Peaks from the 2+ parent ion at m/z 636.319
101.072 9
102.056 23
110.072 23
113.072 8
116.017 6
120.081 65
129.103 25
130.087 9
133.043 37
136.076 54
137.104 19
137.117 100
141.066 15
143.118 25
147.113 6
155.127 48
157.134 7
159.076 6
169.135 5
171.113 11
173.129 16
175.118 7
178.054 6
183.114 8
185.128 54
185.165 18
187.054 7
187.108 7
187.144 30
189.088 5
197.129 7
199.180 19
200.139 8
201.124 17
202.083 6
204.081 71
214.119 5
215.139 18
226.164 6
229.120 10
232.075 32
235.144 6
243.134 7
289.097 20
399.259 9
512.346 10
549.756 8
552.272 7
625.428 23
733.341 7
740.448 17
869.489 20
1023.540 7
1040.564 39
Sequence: C(cam)AGNEDIITLR(+10)
Estimated probability: 99%
Could also be: nothing close
PTMs: carbamidomethylation on C1 and a heavy SILAC label on R11
Explained intensity: 35%
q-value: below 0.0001
Neutral mass: 1270.623 Da
Assigned peaks:
ion	m/z
a2+	204.081
y1+	185.128
y9+	1040.564
a1+	133.043
b2+	232.075
y5+	625.428
Imm-E	102.056
y7+	869.489
b3+	289.097
y6+	740.448
y4+	512.346
y3+	399.259
y9-NH3+	1023.540

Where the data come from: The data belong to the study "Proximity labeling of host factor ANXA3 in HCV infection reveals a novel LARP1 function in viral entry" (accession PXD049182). Sample conditions: organism: Homo sapiens; hepatitis C virus; strain: Huh7.5; material: cell lysate streptavidin pull-down; extract: biotinylated proteins, streptavidin enrichment, in-gel trypsin digest. For digestion, trypsin was used. MS/MS on Q Exactive, fragmentation by HCD.